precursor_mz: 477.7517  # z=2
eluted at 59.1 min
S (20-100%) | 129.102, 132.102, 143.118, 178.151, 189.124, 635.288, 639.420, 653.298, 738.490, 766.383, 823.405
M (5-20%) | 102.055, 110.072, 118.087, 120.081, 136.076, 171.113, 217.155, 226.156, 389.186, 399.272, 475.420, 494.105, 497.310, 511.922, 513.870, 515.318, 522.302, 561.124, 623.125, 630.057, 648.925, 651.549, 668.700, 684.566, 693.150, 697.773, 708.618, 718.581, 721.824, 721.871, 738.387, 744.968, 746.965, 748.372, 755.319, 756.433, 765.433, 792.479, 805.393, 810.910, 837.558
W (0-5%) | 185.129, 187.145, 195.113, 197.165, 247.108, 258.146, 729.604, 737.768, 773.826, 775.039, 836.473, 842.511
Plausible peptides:
- KEMYTLGI | 98%
Modified residues: none | Precursor mass error: -0.4 ppm | Explained intensity: 34% | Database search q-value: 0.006 | Protein: Actin-related protein 2/3 complex subunit 3 (ARPC3, O15145) | Organism: Homo sapiens | Order not fixed by the main ion series: K1-E2, Y4-T5
Fragment matches:
| m/z | ion |
|---|---|
| 102.055 | immonium E |
| 132.102 | y1 |
| 136.076 | immonium Y |
| 171.113 | y2-H2O |
| 189.124 | y2 |
| 258.146 | b2 |
| 389.186 | b3 |
| 635.288 | b5-H2O |
| 653.298 | b5 |
| 738.387 | a6 |
| 748.372 | b6-H2O |
| 766.383 | b6 |
| 805.393 | b7-H2O |
| 823.405 | b7 |

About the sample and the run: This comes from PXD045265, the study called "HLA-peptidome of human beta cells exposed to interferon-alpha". organism=Homo sapiens. Recorded for this sample: strain: ECN90 beta-cell line; material: pancreatic beta cells; treatment: interferon-alpha; fraction: even HPLC fractions pool. No protease was used to prepare these peptides. MS instrument: Q Exactive HF.